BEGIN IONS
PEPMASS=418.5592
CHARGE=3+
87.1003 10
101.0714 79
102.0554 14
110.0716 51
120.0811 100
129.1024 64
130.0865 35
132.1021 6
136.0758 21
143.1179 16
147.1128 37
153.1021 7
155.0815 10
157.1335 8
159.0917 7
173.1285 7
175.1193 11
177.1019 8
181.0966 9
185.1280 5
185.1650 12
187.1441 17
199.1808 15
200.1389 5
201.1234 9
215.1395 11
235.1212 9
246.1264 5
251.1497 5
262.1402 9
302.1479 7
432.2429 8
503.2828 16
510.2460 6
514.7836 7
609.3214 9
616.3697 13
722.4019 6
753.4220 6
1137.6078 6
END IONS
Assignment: [Carbamidomethyl]-APGFAHLAGLDK (0.70)
Peak labels: a1+ 101.0714, H immonium 110.0716, F immonium 120.0811, y1-H2O+ 129.1024, y1-NH3+ 130.0865, y1+ 147.1128, internal PG 155.0815, internal LA-CO 157.1335, internal LA 185.1280, internal HL 251.1497, y2+ 262.1402, internal PGF 302.1479, y4+ 432.2429, y5+ 503.2828, internal PGFAH 510.2460, y10++ 514.7836, y6+ 616.3697, y7+ 753.4220

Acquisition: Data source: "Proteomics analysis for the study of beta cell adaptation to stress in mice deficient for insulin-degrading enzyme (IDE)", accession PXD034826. The sample originates from Mus musculus. The protease here was trypsin. The mass spectrometer used for acquisition was timsTOF. The software merged each recognised isotope cluster into one peak at charge 1.